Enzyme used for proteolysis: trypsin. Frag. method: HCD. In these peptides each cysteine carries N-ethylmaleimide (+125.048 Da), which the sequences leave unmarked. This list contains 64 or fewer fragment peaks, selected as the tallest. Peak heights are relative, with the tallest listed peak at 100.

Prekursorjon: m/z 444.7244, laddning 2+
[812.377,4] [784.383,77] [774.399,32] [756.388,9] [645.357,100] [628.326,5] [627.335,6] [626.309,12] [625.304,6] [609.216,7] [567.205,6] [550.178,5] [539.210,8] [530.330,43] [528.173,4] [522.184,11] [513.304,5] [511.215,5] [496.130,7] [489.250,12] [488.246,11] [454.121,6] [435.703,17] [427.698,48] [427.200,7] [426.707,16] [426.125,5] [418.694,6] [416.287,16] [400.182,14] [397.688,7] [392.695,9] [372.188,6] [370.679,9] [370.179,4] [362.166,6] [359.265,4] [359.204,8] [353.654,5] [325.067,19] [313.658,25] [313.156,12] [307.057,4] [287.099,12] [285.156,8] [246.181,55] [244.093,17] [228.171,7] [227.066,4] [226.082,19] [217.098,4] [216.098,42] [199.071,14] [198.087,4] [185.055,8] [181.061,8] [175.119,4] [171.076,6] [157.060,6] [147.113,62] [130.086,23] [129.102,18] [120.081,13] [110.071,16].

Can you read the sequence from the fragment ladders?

Precursor neutral mass is 887.434 Da (m/z 444.7244, charge state 2+).

From a start of water plus a proton (19.018), the y ions read from the C-terminal end:
y1 147.113: +128.095 = K
y2 246.181: +99.068 = V
y3 359.265: +113.084 = L/I
y4 416.287: +57.022 = G
y5 530.330: +114.043 = N
y6 645.357: +115.027 = D
y7 774.399: +129.042 = E
Subtracting the last y ion from MH+: 114.04 = N

So the match is NEDNGIVK, and its mass works out to 887.435 Da. The masses do not tell L from I, so that choice is not read from the ladders.

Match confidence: firm
Peak identities:
m/z 129.10: y(1)-H2O
m/z 130.09: y(1)-NH3
m/z 147.11: y(1)
m/z 216.10: a(2)
m/z 226.08: b(2)-H2O
m/z 227.07: b(2)-NH3
m/z 228.17: y(2)-H2O
m/z 244.09: b(2)
m/z 246.18: y(2)
m/z 285.16: int. NGI
m/z 287.10: int. DNG
m/z 359.27: y(3)
m/z 400.18: int. DNGI
m/z 416.29: y(4)
m/z 513.30: y(5)-NH3
m/z 530.33: y(5)
m/z 628.33: y(6)-NH3
m/z 645.36: y(6)
m/z 756.39: y(7)-H2O
m/z 774.40: y(7)